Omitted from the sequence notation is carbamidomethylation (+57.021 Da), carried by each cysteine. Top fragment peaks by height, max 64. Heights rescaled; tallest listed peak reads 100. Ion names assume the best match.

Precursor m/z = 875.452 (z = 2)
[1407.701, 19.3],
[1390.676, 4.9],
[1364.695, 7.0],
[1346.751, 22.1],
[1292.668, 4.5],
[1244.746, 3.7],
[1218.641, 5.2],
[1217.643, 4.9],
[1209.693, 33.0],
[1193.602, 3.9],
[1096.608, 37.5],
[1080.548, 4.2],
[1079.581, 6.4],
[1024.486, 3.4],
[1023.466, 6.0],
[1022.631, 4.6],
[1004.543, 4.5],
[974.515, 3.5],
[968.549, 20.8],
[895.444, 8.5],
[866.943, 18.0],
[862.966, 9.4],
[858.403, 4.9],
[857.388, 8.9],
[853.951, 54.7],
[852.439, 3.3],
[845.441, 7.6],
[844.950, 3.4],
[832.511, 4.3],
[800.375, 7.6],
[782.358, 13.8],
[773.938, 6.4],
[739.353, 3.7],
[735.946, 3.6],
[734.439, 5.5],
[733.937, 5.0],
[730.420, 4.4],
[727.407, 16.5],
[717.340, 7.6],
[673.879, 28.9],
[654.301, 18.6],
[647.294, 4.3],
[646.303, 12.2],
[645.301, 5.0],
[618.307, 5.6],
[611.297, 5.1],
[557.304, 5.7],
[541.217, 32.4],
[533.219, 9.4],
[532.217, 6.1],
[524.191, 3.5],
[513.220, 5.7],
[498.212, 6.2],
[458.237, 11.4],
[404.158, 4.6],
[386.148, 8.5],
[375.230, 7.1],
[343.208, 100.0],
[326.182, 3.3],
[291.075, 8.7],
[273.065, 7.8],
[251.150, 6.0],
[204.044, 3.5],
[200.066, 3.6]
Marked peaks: 343.208 [y3], 458.237 [y4], 557.304 [y5], 727.407 [y7], 968.549 [y9], 1096.608 [y10], 1209.693 [y11], 1346.751 [y12], 673.879 [y12(2+)], 730.420 [y13(2+)], 773.938 [y14(2+)], 204.044 [b1], 291.075 [b2], 404.158 [b3], 541.217 [b4], 654.301 [b5], 782.358 [b6], 895.444 [b7], 1193.602 [b10], 1292.668 [b11], 1407.701 [b12], 326.182 [y3-17], 1079.581 [y10-17], 273.065 [b2-18], 386.148 [b3-18], 1390.676 [b12-17], 513.220 [a4], 866.943 [precursor-17(2+)], 251.150 [IH internal]
Sequence: (carb)-CSIHLQLQGLVDPAR, 0.99
Chemical formula: C74H124N24O23S; Calculated mass: 1748.8992 Da; Source protein: Valine--tRNA ligase (VARS1, P26640); Residues: 1185-1199; Species: Homo sapiens; Precursor neutral mass: 1748.889 Da; Order taken from the database: G9-L10, P13-R15

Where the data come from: Sample from Homo sapiens. Recorded for this sample: strain: BT-474; material: cultured breast cancer cells; extract: full proteome, hydrophilic strong anion exchange fractionation; fraction: 5. Proteolysis was carried out with trypsin. Precursor fragmentation: HCD.